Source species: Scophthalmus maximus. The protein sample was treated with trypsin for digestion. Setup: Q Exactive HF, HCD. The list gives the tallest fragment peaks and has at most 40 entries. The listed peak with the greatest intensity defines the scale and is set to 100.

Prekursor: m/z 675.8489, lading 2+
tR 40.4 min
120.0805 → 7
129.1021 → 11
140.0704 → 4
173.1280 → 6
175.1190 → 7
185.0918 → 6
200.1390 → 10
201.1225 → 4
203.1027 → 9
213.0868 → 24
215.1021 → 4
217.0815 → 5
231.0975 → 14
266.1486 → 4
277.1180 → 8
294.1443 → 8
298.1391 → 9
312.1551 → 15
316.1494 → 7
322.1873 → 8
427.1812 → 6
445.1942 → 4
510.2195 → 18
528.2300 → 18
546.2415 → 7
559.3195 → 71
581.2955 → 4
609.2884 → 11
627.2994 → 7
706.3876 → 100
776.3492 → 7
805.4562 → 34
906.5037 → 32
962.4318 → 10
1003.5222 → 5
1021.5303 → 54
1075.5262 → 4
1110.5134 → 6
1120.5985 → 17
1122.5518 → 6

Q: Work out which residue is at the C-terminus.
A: The residue is arginine (R).

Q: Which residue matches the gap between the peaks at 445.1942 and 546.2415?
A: Gap: 101.0473 | Match: threonine (T) | Residue mass: 101.0477

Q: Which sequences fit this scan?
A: ETVDTVFPSSIR
Reliability: 0.99

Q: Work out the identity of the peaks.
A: 706.3876: y6, 559.3195: y5, 1021.5303: y9, 805.4562: y7, 906.5037: y8, 213.0868: b2-H2O, 528.2300: b5-H2O, 1120.5985: y10, 312.1551: b3-H2O, 231.0975: b2, 298.1391: int(TVD-H2O), 203.1027: a2, 175.1190: y1, 316.1494: int(TVD), 627.2994: b6-H2O, 546.2415: b5, 120.0805: imm. F, 427.1812: b4-H2O, 185.0918: int(PS), 173.1280: int(TV-CO), 217.0815: int(DT), 1003.5222: y9-H2O, 215.1021: int(VD), 201.1225: int(TV), 445.1942: b4

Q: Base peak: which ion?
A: m/z 706.3876 is assigned as y6, that is, the last 6 residues (FPSSIR), charge 1+.